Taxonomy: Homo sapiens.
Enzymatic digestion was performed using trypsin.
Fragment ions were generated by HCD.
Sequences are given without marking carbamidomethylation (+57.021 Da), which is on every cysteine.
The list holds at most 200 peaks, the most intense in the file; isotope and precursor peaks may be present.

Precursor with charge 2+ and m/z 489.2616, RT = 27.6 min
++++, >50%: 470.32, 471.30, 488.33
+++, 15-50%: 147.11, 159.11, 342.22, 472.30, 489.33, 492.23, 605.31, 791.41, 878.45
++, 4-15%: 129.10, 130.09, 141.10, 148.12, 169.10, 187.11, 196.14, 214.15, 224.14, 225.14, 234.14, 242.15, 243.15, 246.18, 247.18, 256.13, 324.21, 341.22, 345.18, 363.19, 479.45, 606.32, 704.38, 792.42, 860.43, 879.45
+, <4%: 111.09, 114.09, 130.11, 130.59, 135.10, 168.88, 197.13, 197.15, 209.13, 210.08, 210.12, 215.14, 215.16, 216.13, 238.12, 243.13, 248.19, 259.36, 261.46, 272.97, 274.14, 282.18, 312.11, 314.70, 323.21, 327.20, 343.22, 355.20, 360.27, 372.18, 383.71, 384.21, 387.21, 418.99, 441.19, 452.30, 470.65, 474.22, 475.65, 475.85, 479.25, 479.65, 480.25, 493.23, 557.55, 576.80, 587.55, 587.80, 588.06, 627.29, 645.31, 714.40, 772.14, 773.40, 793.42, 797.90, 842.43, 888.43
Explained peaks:
129.10  y1-H2O
130.09  y1-NH3
130.11  y1-H2O iso1
147.11  y1
148.12  y1 iso1
159.11  a2
169.10  b2-H2O
187.11  b2
215.14  LE-CO internal
216.13  y2-H2O
234.14  y2
243.13  LE internal
256.13  b3-H2O
274.14  b3
345.18  y3-H2O
355.20  b4-H2O
363.19  y3
372.18  LEE internal
387.21  y7-H2O(2+)
474.22  y4-H2O
480.25  precursor-H2O(2+)
492.23  y4
493.23  y4 iso1
605.31  y5
606.32  y5 iso1
704.38  y6
773.40  y7-H2O
791.41  y7
792.42  y7 iso1
793.42  y7 iso2
860.43  y8-H2O
878.45  y8
879.45  y8 iso1
Leading candidate: VSSVLEESK, 99%
Calculated monoisotopic mass: 976.5077 Da
Precursor mass error: +1.0 ppm
From protein: Thyroid peroxidase (TPO, P07202)
Position in protein: 39-47
Organism: Homo sapiens
Measured neutral mass: 976.509 Da